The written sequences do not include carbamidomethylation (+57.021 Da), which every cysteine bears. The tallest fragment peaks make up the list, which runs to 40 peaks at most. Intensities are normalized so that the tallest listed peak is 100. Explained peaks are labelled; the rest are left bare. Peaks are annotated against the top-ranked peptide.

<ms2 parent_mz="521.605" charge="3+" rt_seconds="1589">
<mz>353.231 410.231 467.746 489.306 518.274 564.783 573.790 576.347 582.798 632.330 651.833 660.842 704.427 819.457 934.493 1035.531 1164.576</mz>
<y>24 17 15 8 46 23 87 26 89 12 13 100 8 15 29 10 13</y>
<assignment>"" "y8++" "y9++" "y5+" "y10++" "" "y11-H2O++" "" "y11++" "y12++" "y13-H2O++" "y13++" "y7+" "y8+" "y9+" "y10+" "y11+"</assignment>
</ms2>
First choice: ELGVETDDKSALSAK
Assignment confidence: 99%
Also possible: none found
PTMs: none
Elemental formula: C65H111N17O27
Theoretical neutral mass: 1561.7835 Da
Bonds covered: 8 of 14
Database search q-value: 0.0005
Observed mass: 1561.793 Da

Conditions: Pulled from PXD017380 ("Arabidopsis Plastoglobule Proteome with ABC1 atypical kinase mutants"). The sample was taken from Arabidopsis thaliana. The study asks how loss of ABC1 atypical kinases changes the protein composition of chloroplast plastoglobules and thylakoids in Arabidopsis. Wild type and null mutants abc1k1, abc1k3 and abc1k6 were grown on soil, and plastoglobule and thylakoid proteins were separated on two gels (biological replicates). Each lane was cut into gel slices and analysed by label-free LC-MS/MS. Conditions of this sample: strain: Col-0; time: 2.5 weeks growth; medium: soil, 16 hour photoperiod. Digestion protease: trypsin. Data were collected on Q Exactive.